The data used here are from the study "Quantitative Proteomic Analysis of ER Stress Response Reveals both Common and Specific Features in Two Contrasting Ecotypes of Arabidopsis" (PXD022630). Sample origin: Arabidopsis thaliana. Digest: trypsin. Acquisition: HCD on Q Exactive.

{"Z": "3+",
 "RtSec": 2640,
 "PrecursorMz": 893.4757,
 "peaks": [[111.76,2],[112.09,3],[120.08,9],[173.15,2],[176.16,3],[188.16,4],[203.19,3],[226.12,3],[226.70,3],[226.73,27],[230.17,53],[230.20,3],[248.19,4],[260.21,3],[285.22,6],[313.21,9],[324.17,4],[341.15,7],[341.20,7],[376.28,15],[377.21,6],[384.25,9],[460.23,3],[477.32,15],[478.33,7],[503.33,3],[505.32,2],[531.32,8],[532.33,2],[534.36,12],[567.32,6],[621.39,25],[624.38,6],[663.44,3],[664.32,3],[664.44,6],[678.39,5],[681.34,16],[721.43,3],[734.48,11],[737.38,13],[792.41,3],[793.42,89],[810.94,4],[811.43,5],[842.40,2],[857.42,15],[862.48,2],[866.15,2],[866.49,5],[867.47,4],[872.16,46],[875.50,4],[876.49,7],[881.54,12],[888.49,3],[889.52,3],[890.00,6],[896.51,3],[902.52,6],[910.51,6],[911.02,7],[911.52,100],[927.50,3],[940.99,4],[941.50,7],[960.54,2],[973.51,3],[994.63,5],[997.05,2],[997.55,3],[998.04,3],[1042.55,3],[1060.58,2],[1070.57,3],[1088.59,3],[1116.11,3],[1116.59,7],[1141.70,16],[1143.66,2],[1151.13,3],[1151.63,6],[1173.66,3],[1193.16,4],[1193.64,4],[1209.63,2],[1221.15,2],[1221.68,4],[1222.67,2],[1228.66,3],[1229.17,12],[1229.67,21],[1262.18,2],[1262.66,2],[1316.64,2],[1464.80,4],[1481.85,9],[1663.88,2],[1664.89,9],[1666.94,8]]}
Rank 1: [TMT6plex]-M[Oxidation]AFFDPSRPQDFLFISGTK[TMT6plex], strong
Monoisotopic mass: 2677.3980 Da; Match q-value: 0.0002
Ion assignments: 376.28 y1 +K[TMT6plex], 534.36 y3 +GT, 621.39 y4 +S, 734.48 y5 +I, 881.54 y6 +F, 994.63 y7 +L, 1141.70 y8 +F, 1481.85 y11 +PQD, 911.52 y14²⁺ +PSR, 1042.55 y16²⁺ +FD, 1116.11 y17²⁺ +F, 1151.63 y18²⁺ +A, 377.21 b1 +[TMT6plex]-M[Oxidation], 857.42 b5, 1464.80 y11-NH3, 902.52 y14-H2O²⁺, 960.54 y15-NH3²⁺, 384.25 b2-CH4SO, 531.32 b3-CH4SO, 678.39 b4-CH4SO, 793.42 b5-CH4SO, 567.32 a3, 872.16 precursor-CH4SO³⁺, 341.15 internal PQD, 341.20 internal PSR, 681.34 internal PSRPQD, 112.09 imm. R-NH3, 120.08 imm. F, 230.17 cleaved tag, 532.33 b3-CH4SO M+1